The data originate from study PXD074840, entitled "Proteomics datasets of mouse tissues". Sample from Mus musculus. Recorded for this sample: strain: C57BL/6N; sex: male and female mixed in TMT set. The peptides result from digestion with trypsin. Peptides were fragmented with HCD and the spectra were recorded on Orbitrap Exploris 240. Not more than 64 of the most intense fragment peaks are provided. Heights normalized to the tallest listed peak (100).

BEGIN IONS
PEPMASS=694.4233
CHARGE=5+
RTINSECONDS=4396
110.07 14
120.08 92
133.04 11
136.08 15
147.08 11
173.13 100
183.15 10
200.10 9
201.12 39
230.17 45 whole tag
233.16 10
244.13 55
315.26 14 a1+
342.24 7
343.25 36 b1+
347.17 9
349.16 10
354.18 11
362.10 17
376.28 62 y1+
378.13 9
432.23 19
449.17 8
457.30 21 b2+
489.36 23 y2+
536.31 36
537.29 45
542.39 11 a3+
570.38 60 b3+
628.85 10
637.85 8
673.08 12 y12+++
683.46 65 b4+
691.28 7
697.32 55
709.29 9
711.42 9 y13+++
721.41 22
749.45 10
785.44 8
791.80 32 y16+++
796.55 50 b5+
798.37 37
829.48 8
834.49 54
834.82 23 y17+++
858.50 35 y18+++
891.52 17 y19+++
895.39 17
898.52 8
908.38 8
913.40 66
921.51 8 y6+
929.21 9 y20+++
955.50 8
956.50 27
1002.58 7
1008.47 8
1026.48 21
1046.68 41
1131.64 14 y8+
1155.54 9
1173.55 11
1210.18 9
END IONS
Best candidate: [+229.1629]-LNIIIVAEGAIDK[+229.1629]NGK[+229.1629]PITSEDIK[+229.1629] 0.99
Modifications: a TMT 6/10/11-plex tag on the N-terminus, a TMT 6/10/11-plex tag on K13, a TMT 6/10/11-plex tag on K16 and a TMT 6/10/11-plex tag on K24; Elemental formula: C145[13C]16H275N33[15N]4O45; Mass error: +0.4 ppm; Bond coverage: 14 of 23; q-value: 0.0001; Species: Mus musculus; Observed mass: 3467.080 Da